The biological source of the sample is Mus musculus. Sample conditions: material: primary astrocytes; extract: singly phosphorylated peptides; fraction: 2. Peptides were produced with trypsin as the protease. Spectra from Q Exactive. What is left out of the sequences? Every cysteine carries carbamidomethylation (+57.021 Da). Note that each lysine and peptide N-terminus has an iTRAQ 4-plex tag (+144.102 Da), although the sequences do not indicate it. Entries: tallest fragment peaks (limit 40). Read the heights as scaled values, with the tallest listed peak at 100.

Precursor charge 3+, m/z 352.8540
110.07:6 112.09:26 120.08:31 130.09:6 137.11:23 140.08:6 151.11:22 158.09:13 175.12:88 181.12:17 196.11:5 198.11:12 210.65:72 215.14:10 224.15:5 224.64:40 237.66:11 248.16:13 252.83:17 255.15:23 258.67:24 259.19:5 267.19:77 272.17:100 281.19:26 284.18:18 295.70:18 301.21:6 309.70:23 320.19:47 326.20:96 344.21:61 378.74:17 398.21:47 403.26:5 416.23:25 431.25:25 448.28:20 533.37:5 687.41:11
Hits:
- RFIGS[+79.9663]PR | 99%
Modified residues: phosphorylation on S5
Chemical formula: C41[13C]3H74N14[15N]O13P
Bonds covered: 6 of 6
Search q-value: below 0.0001
Source protein: Ribosomal protein S6 kinase beta-1 (Rps6kb1, Q8BSK8)
Protein positions: 437-443
Taxon: Mus musculus
Neutral mass: 1055.540 Da
Annotation: 272.17 [y2]; 175.12 [y1]; 344.21 [b5-H3PO4++]; 398.21 [y4-H3PO4]; 320.19 [parent-H3PO4+++]; 224.64 [b2++]; 120.08 [Imm-F]; 281.19 [b3++]; 112.09 [Imm-R-NH3]; 431.25 [b2-NH3]; 309.70 [b4++]; 255.15 [y2-NH3]; 151.11 [b1++]; 448.28 [b2]; 158.09 [y1-NH3]; 687.41 [b5-H3PO4]; 301.21 [b1]; 533.37 [a3]